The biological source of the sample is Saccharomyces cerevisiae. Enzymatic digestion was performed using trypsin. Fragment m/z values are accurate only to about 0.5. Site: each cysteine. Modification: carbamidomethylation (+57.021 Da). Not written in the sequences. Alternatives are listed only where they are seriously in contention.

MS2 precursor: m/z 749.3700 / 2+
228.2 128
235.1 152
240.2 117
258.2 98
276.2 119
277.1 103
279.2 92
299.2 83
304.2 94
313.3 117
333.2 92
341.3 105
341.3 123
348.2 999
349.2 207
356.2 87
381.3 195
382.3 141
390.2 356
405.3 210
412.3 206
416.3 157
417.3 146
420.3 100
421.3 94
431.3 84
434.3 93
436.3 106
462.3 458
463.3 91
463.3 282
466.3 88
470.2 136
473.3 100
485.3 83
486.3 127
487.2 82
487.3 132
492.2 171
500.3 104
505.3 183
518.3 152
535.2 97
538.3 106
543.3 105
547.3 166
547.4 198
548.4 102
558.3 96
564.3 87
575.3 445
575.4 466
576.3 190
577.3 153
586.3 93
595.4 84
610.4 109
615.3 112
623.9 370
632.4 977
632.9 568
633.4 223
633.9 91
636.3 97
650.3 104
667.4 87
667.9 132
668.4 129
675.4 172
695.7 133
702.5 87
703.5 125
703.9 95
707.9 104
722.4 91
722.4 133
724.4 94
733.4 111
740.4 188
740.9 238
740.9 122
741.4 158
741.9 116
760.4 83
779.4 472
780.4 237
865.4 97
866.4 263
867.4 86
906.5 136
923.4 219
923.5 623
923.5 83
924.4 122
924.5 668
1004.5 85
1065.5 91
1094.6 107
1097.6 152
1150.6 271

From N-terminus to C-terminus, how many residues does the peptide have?
The peptide has 15 residues.

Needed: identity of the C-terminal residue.
Lysine, K.

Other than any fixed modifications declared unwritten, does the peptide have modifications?
No modifications to list.

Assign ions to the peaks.
235.1 b2
258.2 y2-H2O
276.2 y2
348.2 b3
390.2 y3
405.3 b4
434.3 a5
462.3 b5
463.3 b5 13C
486.3 y4-H2O
487.3 y4-NH3
547.3 y11++ or a6
558.3 y5-NH3 or b6-NH3
575.3 y5 or b6
632.4 b7
722.4 y6
740.4 precursor-H2O++
779.4 y7
780.4 y7 13C
866.4 y8
867.4 y8 13C
923.5 y9
1150.6 y12

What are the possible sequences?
{"YALGGLGSGFANNEK": 0.99}

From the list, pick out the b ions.
b2, b3, b4, b5 and b7.

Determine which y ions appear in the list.
y2, y3, y6, y7, y8, y9 and y12.